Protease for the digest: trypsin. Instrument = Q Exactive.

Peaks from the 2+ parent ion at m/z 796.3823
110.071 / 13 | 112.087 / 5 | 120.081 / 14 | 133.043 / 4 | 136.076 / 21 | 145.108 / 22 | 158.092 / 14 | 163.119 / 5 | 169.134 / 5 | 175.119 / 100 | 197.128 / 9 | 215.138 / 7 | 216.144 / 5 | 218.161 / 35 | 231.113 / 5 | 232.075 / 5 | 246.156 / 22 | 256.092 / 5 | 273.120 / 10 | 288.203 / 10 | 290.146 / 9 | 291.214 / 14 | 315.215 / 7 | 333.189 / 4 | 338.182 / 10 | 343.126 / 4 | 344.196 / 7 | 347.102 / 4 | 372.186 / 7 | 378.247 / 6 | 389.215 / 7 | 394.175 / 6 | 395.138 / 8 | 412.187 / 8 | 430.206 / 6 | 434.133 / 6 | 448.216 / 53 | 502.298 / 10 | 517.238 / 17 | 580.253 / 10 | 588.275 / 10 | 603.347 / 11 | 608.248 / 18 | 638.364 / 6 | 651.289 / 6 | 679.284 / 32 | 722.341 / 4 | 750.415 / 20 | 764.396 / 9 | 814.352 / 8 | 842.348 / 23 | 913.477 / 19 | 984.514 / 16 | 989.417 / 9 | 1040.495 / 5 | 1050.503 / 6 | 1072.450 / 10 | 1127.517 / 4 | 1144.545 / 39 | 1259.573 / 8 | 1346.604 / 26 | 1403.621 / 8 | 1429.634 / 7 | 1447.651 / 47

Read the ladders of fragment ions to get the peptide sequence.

Neutral precursor mass: 1590.750 Da, from m/z 796.3823 at charge 2+.

For the y series, read from the C-terminus and start from water plus a proton (19.018):
y1 175.119: +156.101 = R
y2 290.146: +115.027 = D
y3 389.215: +99.069 = V
y4 502.298: +113.083 = L/I
y5 603.347: +101.049 = T
y6 750.415: +147.068 = F
y7 913.477: +163.062 = Y
y8 984.514: +71.037 = A
y9 1144.545: +160.031 = C(+57.02)
y10 1259.573: +115.028 = D
y11 1346.604: +87.031 = S
From the end of the y ladder to the whole peptide (MH+): 245.15 = T with the terminal +144.10

We read the b series from the N-terminus, starting from a proton (1.007):
b1 246.156: +245.149 = T with the terminal +144.10
b2 333.189: +87.033 = S
b3 448.216: +115.027 = D
b4 608.248: +160.032 = C(+57.02)
b5 679.284: +71.036 = A
b6 842.348: +163.064 = Y
b7 989.417: +147.069 = F

The matching sequence is (+144.10)-TSDC(+57.02)AYFTLVDR, which has a calculated mass of 1590.747 Da. Note that the steps do not separate L from I.

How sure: firm, 99%
Ions assigned: 175.119 = y1; 290.146 = y2; 389.215 = y3; 502.298 = y4; 603.347 = y5; 750.415 = y6; 913.477 = y7; 984.514 = y8; 1144.545 = y9; 1259.573 = y10; 1346.604 = y11; 246.156 = b1; 333.189 = b2; 448.216 = b3; 608.248 = b4; 679.284 = b5; 842.348 = b6; 989.417 = b7; 158.092 = y1-NH3; 273.120 = y2-NH3; 372.186 = y3-NH3; 1127.517 = y9-NH3; 430.206 = b3-H2O; 1072.450 = b8-H2O; 218.161 = a1; 580.253 = a4; 651.289 = a5; 814.352 = a6; 197.128 = int TL-H2O; 215.138 = int TL; 232.075 = int C(+57.02)A; 347.102 = int DC(+57.02)A; 394.175 = int YFT-H2O; 395.138 = int C(+57.02)AY; 412.187 = int YFT; 434.133 = int SDC(+57.02)A; 112.087 = immonium R-NH3; 120.081 = immonium F; 133.043 = immonium C(cam); 136.076 = immonium Y; 145.108 = tag ion